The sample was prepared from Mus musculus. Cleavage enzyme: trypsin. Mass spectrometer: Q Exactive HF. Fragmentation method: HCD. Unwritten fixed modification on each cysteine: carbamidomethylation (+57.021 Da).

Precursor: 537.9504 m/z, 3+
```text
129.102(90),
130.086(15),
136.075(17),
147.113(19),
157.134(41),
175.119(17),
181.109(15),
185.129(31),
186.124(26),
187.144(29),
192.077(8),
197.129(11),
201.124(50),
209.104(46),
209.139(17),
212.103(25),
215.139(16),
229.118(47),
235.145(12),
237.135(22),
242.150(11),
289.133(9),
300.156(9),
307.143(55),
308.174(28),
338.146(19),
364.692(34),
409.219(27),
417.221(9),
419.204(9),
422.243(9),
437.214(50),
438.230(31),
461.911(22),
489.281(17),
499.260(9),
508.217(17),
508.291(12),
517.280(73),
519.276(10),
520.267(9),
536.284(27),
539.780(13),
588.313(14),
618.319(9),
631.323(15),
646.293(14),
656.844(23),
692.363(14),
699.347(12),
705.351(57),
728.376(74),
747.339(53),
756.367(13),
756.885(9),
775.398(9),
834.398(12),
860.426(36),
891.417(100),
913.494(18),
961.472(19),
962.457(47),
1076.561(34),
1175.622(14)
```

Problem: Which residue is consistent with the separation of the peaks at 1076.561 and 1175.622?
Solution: The residue mass of valine (V) is 99.068, which matches the gap of 99.061.

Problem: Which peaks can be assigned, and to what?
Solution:
| m/z | ion |
|---|---|
| 147.113 | y1 |
| 307.143 | y2 |
| 517.280 | y4 |
| 631.323 | y5 |
| 728.376 | y6 |
| 364.692 | y6^2 |
| 913.494 | y8 |
| 1076.561 | y9 |
| 1175.622 | y10 |
| 588.313 | y10^2 |
| 656.844 | y11^2 |
| 438.230 | y11^3 |
| 692.363 | y12^2 |
| 461.911 | y12^3 |
| 756.885 | y13^2 |
| 229.118 | b2 |
| 300.156 | b3 |
| 437.214 | b4 |
| 536.284 | b5 |
| 699.347 | b6 |
| 756.367 | b7 |
| 129.102 | y1-H2O |
| 130.086 | y1-NH3 |
| 289.133 | y2-H2O |
| 419.204 | b4-H2O |
| 201.124 | a2 |
| 409.219 | a4 |
| 508.291 | a5 |
| 308.174 | internal AHV |
| 338.146 | internal EAH |
| 422.243 | internal PNPI |
| 136.075 | Imm-Y |

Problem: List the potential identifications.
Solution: VEAHVYGKPNPICK
Match probability: 99%